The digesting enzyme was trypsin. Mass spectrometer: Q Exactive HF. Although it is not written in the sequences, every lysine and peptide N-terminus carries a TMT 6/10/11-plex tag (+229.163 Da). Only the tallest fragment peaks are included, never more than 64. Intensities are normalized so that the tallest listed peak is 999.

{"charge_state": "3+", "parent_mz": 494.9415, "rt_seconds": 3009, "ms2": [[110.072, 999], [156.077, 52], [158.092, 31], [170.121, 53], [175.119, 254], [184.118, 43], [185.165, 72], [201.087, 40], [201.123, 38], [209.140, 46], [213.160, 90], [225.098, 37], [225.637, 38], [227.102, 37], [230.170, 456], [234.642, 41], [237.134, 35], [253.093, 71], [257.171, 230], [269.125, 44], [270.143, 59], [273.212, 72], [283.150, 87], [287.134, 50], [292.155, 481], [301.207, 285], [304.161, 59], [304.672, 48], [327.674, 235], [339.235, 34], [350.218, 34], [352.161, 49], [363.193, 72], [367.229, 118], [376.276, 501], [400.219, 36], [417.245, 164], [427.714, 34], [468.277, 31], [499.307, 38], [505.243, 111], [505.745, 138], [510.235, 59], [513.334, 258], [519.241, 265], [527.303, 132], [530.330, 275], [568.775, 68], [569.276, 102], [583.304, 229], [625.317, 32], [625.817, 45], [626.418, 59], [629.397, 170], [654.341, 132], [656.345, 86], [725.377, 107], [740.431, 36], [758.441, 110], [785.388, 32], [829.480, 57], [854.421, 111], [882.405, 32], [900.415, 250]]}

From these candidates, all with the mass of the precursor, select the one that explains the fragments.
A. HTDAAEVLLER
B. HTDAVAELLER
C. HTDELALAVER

Candidate A. Matched fragment ions of the b and y series: 19 for A, 13 for B and 8 for C.

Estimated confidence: secure
Peak assignments:
110.07  imm. H
158.09  y1-17
175.12  y1
184.12  b1^2
185.17  int. VL-28
201.09  int. AE
213.16  int. VL
225.64  b2-18^2
230.17  intact tag
234.64  b2^2
283.15  b3-18^2
287.13  y2-17
292.16  b3^2
304.16  y2
327.67  b4^2
339.24  a1
363.19  b5^2
367.23  b1
400.22  y3-17
417.25  y3
427.71  b6^2
468.28  b2
530.33  y4
583.30  b3
629.40  y5
654.34  b4
725.38  b5
740.43  y6-18
758.44  y6
829.48  y7
854.42  b6